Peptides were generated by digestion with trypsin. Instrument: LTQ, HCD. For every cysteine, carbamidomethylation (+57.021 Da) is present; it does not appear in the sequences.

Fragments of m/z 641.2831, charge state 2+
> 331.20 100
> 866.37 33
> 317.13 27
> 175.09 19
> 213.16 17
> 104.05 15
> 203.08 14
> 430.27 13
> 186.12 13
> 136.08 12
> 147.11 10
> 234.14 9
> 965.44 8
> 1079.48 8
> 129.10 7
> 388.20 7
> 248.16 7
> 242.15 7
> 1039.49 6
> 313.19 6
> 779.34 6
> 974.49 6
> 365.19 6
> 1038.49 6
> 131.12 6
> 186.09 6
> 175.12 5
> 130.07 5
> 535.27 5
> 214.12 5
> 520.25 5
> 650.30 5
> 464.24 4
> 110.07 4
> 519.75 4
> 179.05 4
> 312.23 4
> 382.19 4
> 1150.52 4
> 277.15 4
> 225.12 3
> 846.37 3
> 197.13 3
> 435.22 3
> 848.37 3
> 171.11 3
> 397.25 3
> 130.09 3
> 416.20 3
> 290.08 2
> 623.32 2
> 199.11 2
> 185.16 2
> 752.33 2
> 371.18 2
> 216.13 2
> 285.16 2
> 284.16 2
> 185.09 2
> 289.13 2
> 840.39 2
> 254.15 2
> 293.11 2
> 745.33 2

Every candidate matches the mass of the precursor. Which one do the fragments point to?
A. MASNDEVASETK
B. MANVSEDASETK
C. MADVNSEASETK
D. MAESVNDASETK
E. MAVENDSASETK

Candidate B, MANVSEDASETK. b and y ions matched: 8 for A, 13 for B, 7 for C, 8 for D and 7 for E.

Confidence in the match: 99%
Ions assigned:
ion	m/z
y1	147.11
y2	248.16
y4	464.24
y5	535.27
y6	650.30
y7	779.34
y8	866.37
y9	965.44
y10	1079.48
y11	1150.52
b2	203.08
b3	317.13
b4	416.20
y1-H2O	129.10
y1-NH3	130.09
y8-H2O	848.37
a2	175.09
a3	289.13
a4	388.20
internal ANV	285.16
M immonium	104.05